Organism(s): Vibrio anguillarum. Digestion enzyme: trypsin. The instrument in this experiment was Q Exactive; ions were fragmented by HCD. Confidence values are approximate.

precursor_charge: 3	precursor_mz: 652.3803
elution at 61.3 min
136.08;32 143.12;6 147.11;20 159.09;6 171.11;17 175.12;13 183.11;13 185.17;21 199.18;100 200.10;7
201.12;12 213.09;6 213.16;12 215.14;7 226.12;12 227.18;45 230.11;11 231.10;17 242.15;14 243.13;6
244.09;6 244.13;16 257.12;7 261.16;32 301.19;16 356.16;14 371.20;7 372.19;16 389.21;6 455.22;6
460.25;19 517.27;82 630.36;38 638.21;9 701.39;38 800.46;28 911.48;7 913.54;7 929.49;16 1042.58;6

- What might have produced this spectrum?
  - IISAGSAVTEILVALGAQNK - high, 99%

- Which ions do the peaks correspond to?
  AV-CO internal at 143.12; y1 at 147.11; AV internal at 171.11; IS-H2O internal at 183.11; LV-CO internal at 185.17; a2 at 199.18; AQ internal at 200.10; IS internal at 201.12; TE-H2O internal at 213.09; LV internal at 213.16; EI-CO internal at 215.14; b2 at 227.18; TE internal at 231.10; ALG internal at 242.15; EI internal at 243.13; y2-NH3 at 244.13; GAQ internal at 257.12; y2 at 261.16; y3-H2O at 371.20; y3-NH3 at 372.19; y3 at 389.21; y4 at 460.25; y5 at 517.27; y6 at 630.36; y7 at 701.39; b10-H2O at 911.48; y9 at 913.54; b10 at 929.49; b11 at 1042.58

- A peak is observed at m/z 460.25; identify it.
  Ion: y4. m/z: 460.25. Corresponds to the last 4 residues (AQNK), charge 1+.

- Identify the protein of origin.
  Hemin ABC transporter substrate-binding protein (ERJ77_00910, A0A378MQP7), residues 28 to 47; number of other genes with the same peptide: 4.

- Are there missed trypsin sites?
  No, none.

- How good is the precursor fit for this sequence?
  That is an error of +4.7 ppm, since the calculated m/z is 652.3772.